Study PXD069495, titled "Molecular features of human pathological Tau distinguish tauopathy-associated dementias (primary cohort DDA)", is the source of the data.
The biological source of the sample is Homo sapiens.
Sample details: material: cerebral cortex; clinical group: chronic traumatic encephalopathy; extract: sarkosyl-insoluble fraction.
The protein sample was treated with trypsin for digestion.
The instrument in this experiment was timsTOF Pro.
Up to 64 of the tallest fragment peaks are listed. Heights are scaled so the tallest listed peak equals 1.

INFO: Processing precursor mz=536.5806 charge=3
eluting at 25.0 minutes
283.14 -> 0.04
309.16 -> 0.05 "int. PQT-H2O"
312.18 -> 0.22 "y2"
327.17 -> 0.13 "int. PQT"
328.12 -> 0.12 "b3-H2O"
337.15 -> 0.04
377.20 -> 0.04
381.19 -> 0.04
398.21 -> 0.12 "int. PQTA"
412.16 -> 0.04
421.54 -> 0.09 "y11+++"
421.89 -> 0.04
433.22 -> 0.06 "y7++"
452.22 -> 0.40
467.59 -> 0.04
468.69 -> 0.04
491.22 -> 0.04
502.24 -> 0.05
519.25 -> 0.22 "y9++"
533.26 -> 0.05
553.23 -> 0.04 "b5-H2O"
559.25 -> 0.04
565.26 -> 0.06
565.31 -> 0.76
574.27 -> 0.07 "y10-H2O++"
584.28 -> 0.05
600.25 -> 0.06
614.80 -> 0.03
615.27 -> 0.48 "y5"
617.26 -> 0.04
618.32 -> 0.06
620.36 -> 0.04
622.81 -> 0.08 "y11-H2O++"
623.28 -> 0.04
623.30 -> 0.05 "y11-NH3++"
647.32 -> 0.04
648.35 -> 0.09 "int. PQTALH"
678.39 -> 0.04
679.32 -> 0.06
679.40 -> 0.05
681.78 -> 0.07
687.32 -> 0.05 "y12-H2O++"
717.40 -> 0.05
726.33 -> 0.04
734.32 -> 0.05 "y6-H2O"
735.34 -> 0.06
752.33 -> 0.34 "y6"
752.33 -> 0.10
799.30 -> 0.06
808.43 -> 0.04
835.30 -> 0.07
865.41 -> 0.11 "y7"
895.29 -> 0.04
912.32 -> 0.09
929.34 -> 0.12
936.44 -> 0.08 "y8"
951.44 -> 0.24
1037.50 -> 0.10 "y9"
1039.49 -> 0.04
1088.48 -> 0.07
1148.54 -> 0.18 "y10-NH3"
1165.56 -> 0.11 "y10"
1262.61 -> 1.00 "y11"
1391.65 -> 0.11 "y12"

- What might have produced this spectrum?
  - DTEPQTALHGMDHR (99%)